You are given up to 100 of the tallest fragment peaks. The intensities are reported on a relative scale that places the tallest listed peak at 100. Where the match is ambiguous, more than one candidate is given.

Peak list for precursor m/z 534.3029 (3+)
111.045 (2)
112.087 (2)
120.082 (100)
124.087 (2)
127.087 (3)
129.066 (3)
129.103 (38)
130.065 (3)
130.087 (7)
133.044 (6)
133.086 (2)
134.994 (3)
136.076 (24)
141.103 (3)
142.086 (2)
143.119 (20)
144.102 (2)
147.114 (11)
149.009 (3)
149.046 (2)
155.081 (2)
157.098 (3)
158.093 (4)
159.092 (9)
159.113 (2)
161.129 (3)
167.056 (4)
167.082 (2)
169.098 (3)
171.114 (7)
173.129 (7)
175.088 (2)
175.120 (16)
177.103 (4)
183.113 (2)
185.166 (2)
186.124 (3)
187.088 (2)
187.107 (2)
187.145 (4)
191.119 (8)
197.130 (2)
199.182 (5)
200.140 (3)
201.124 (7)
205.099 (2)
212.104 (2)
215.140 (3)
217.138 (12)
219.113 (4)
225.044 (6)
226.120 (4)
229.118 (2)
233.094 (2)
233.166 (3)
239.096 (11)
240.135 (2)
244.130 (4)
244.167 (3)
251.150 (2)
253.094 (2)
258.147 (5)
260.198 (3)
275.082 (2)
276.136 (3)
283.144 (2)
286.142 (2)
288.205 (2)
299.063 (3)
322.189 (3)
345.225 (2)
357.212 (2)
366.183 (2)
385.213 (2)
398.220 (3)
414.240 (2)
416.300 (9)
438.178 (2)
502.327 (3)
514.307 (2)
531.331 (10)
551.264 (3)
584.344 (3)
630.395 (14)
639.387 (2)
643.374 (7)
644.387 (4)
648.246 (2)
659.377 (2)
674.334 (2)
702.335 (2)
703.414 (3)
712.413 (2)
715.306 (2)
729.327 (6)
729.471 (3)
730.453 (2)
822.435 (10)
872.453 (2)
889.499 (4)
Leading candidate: GIDKAVQC[Carbamidomethyl]VVDKLR (almost certain, 99%)
Chemical formula: C68H121N21O21S | Precursor error: +6.4 ppm | Measured neutral mass: 1599.887 Da | Order not fixed by the main ion series: G1-I2, A5-V6
Peak identities: y1 (175.12); y2 (288.21); y3 (416.30); y4 (531.33); y5 (630.40); y6 (729.47); y7 (889.50); b2 (171.11); b3 (286.14); b4 (414.24); b6 (584.34); b7 (712.41); y1-NH3 (158.09); y3-NH3²⁺ (200.14); y4-NH3 (514.31); a2 (143.12); a3 (258.15); R-NH3 immonium (112.09); C(cam) immonium (133.04)
Further peaks fit a co-eluting peptide: NAHDIPGIFHLIEK, charge 3, m/z 535.29; its peaks: y1 (147.11); b4 (438.18); y4 (502.33); b5 (551.26); y5 (639.39)

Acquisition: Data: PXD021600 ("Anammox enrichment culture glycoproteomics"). The study's record names Candidatus Kuenenia stuttgartensis and Candidatus Brocadia sapporoensis. Protein cleavage by trypsin. Spectra were acquired by HCD fragmentation; the instrument was Q Exactive.